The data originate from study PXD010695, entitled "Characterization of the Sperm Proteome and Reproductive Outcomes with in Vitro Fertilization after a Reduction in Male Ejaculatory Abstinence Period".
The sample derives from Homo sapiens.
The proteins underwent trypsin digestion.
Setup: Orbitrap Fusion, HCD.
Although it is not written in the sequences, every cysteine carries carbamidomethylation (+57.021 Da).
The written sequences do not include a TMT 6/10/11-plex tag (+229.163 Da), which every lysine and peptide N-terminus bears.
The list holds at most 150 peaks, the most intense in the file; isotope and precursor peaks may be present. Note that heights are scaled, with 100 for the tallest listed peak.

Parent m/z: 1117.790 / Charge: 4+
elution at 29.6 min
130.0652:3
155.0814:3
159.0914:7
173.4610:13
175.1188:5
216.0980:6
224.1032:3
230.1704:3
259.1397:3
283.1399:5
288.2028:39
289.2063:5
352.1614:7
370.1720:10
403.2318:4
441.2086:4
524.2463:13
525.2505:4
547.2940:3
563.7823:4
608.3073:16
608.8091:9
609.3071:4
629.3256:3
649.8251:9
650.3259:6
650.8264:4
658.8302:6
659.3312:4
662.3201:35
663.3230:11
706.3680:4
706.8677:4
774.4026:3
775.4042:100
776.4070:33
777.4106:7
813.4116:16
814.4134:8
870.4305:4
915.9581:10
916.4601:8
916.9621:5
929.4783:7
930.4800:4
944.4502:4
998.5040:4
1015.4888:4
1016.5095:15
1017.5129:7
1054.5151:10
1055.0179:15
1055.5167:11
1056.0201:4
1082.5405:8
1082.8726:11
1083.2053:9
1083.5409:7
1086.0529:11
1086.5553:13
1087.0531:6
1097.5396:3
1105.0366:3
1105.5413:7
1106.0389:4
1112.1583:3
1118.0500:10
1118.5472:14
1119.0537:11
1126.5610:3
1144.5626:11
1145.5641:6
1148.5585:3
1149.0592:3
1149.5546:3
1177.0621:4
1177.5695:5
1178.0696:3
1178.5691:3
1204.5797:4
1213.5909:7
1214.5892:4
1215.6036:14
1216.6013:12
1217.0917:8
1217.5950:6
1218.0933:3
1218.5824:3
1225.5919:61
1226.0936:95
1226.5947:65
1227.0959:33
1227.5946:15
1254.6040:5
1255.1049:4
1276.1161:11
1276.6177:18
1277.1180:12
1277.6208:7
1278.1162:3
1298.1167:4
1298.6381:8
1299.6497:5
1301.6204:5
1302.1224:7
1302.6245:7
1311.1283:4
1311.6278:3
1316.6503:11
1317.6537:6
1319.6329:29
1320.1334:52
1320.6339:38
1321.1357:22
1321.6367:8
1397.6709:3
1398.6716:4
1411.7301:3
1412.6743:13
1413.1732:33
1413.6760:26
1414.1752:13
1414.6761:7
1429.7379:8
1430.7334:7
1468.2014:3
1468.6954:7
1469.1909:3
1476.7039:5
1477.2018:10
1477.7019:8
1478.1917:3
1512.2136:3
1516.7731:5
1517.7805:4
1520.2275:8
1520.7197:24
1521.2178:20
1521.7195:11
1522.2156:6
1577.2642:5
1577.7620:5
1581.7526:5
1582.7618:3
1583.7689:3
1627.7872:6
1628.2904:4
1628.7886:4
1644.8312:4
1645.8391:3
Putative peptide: STEDLPGSQATLSQWSTPGSTPSRWPSPSPTAMPSPEDLR
Assignment confidence: 99%
Could also be: n/a
Modifications: only the fixed ones | Bond coverage: 28 of 39 | Neutral mass: 4467.131 Da | Stretches of unproven order: S1-E3, P6-G7, P22-W25, P26-S27, P28-S29, P30-T31, P34-S35, P36-E37
Fragment ions: 175.1188 y1+; 288.2028 y2+; 403.2318 y3+; 629.3256 y5+; 813.4116 y7+; 944.4502 y8+; 1015.4888 y9+; 1213.5909 y11+; 1397.6709 y13+; 1581.7526 y15+; 1054.5151 y19++; 1105.0366 y20++; 1148.5585 y21++; 1177.0621 y22++; 1225.5919 y23++; 1276.1161 y24++; 1319.6329 y25++; 1412.6743 y26++; 1476.7039 y27++; 1520.2275 y28++; 547.2940 b3+; 662.3201 b4+; 775.4042 b5+; 929.4783 b7+; 1016.5095 b8+; 1144.5626 b9+; 1215.6036 b10+; 1316.6503 b11+; 1429.7379 b12+; 1516.7731 b13+; 1644.8312 b14+; 1311.1283 y25-NH3++; 1468.2014 y27-NH3++; 998.5040 b8-H2O+; 1126.5610 b9-H2O+; 1298.6381 b11-H2O+; 1411.7301 b12-H2O+; 1627.7872 b14-NH3+; 155.0814 int. PG; 216.0980 int. SQ; 370.1720 int. PGSQ; 441.2086 int. PGSQA; 159.0914 imm W; 230.1704 tag ion; 289.2063 y2+ isotope; 663.3230 b4+ isotope; 776.4070 b5+ isotope; 777.4106 b5+ 2nd isotope; 814.4134 y7+ isotope; 930.4800 b7+ isotope; 1017.5129 b8+ isotope; 1055.0179 y19++ isotope; 1055.5167 y19++ 2nd isotope; 1056.0201 y19++ 3rd isotope; 1105.5413 y20++ isotope; 1106.0389 y20++ 2nd isotope; 1145.5641 b9+ isotope; 1149.0592 y21++ isotope; 1149.5546 y21++ 2nd isotope; 1177.5695 y22++ isotope; 1178.0696 y22++ 2nd isotope; 1178.5691 y22++ 3rd isotope; 1214.5892 y11+ isotope; 1216.6013 b10+ isotope; 1217.5950 b10+ 2nd isotope; 1226.0936 y23++ isotope; 1226.5947 y23++ 2nd isotope; 1227.0959 y23++ 3rd isotope; 1276.6177 y24++ isotope; 1277.1180 y24++ 2nd isotope; 1277.6208 y24++ 3rd isotope; 1299.6497 b11-H2O+ isotope; 1311.6278 y25-NH3++ isotope; 1317.6537 b11+ isotope; 1320.1334 y25++ isotope; 1320.6339 y25++ 2nd isotope; 1321.1357 y25++ 3rd isotope; 1398.6716 y13+ isotope; 1413.1732 y26++ isotope; 1413.6760 y26++ 2nd isotope; 1414.1752 y26++ 3rd isotope; 1430.7334 b12+ isotope; 1468.6954 y27-NH3++ isotope; 1469.1909 y27-NH3++ 2nd isotope; 1477.2018 y27++ isotope; 1477.7019 y27++ 2nd isotope; 1478.1917 y27++ 3rd isotope; 1517.7805 b13+ isotope; 1520.7197 y28++ isotope; 1521.2178 y28++ 2nd isotope; 1521.7195 y28++ 3rd isotope; 1582.7618 y15+ isotope; 1583.7689 y15+ 2nd isotope; 1628.7886 b14-NH3+ isotope; 1645.8391 b14+ isotope